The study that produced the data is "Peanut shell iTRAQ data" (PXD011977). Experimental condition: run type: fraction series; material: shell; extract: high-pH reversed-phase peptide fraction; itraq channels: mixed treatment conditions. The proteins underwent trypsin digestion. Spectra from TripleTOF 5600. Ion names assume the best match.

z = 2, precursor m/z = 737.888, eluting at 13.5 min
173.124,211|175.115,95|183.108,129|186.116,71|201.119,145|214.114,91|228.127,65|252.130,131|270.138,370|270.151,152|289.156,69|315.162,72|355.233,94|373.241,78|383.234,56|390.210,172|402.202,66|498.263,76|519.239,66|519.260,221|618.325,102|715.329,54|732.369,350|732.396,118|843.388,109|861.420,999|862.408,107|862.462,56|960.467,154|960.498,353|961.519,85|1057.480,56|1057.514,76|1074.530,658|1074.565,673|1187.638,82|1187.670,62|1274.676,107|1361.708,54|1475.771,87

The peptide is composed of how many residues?
13 amino acid residues.

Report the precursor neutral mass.
1473.761 Da, found by subtracting 1.00728 from the m/z and multiplying the difference by 2.

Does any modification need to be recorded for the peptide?
No modifications to list.

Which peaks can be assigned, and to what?
y2 289.156, y3 390.210, y4 519.260, y5 618.325, y6 732.369, y7 861.420, y8 960.467, y9 1074.530, y6-NH3 715.329, y7-H2O 843.388, y9-NH3 1057.480, b3-H2O 270.151, b4-H2O 383.234, b5-NH3 498.263, int(SSIN) 402.202

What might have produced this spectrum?
LSSINVENVETNR (near certain)

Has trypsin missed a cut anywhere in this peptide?
None were missed.

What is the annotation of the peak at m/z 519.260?
The peak at m/z 519.260 belongs to y4, i.e. the last 4 residues (ETNR), charge 1+.

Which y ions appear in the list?
y2, y3, y4, y5, y6, y7, y8 and y9.

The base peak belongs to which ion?
Ion y7 is the peak at m/z 861.420: the last 7 residues (ENVETNR), charge 1+.